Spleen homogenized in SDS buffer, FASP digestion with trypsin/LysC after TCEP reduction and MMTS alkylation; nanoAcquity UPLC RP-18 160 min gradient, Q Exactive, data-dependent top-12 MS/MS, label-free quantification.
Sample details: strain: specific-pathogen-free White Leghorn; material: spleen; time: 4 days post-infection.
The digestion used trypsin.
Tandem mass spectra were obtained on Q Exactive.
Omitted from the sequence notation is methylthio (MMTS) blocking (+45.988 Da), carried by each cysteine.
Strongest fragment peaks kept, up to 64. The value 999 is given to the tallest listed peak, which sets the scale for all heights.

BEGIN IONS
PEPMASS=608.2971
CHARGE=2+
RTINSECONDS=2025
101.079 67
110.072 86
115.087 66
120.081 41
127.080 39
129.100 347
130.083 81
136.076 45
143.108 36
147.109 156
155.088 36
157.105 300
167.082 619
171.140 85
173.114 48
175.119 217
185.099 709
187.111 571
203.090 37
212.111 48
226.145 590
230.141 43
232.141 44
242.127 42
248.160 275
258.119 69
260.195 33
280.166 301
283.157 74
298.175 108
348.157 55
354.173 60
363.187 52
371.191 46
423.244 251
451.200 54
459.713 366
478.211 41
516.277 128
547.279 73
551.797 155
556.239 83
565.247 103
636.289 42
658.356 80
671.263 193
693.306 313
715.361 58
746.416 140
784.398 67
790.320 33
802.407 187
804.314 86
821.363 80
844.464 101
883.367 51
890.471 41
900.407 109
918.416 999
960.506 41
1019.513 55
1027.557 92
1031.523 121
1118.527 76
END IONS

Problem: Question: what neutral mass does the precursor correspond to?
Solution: Evaluating 2 × (m/z − 1.00728) gives 1214.580 Da.

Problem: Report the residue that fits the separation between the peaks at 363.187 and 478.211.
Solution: The residue matching the gap of 115.024 is aspartate (D), residue mass 115.027.

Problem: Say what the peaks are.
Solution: 248.160 y2 | 363.187 y3 | 478.211 y4 | 565.247 y5 | 636.289 y6 | 693.306 y7 | 821.363 y8 | 918.416 y9 | 459.713 y9 2+ | 1118.527 y11 | 298.175 b3 | 900.407 y9-H2O | 451.200 y9-NH3 2+ | 167.082 b2-H2O | 280.166 b3-H2O | 556.239 internal PQGASD

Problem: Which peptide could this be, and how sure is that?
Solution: PSLPQGASDDTK
Assignment confidence: firm

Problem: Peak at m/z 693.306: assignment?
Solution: Identity of m/z 693.306: y7 - the last 7 residues (GASDDTK), charge 1+.

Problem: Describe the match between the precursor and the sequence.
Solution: The deviation from the calculated m/z of 608.2962 is +1.4 ppm.

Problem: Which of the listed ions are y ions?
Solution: y2, y3, y4, y5, y6, y7, y8, y9 and y11.

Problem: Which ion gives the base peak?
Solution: m/z 918.416 is labelled y9, which refers to the last 9 residues (PQGASDDTK), charge 1+.